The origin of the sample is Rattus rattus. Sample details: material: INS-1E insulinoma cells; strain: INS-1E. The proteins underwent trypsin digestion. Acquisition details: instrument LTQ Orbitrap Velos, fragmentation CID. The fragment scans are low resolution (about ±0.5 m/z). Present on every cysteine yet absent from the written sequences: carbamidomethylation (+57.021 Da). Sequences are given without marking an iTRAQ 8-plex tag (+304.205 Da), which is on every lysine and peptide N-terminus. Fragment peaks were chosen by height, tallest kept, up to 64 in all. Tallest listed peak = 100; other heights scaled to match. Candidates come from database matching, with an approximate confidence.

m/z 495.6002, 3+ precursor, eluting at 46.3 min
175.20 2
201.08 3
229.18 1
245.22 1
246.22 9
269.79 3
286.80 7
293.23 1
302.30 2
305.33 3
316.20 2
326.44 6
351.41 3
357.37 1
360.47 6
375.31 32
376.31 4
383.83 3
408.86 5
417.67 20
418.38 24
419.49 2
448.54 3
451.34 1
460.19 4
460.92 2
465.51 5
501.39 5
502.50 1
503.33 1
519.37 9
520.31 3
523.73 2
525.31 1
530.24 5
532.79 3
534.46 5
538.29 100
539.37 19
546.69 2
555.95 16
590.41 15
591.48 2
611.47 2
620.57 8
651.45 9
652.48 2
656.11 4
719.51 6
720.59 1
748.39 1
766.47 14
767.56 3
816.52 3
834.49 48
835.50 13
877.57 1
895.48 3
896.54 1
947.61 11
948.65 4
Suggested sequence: LTAEDLYEAR
Reliability: firm, 99%
PTMs: only the fixed ones; Precursor mass error: -2.5 ppm; Intensity explained: 87%; Backbone bonds with an ion: 9 of 9; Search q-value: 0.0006; Order not shown by the fragments: none
Peak annotations: 175.20 is y1; 246.22 is y2; 269.79 is y4++; 326.44 is y5++; 375.31 is y3; 376.31 is y3 M+1; 383.83 is y6++; 408.86 is b5-H2O++; 417.67 is b5++; 418.38 is b1; 419.49 is b1 M+1; 465.51 is b6-H2O++; 501.39 is b2-H2O; 502.50 is b2-H2O M+1; 519.37 is b2; 534.46 is y9++; 538.29 is y4; 539.37 is y4 M+1; 555.95 is b7++; 590.41 is b3; 591.48 is b3 M+1; 620.57 is b8++; 651.45 is y5; 652.48 is y5 M+1; 656.11 is b9++; 719.51 is b4; 720.59 is b4 M+1; 766.47 is y6; 767.56 is y6 M+1; 816.52 is b5-H2O; 834.49 is b5; 835.50 is b5 M+1; 895.48 is y7; 896.54 is y7 M+1; 947.61 is b6; 948.65 is b6 M+1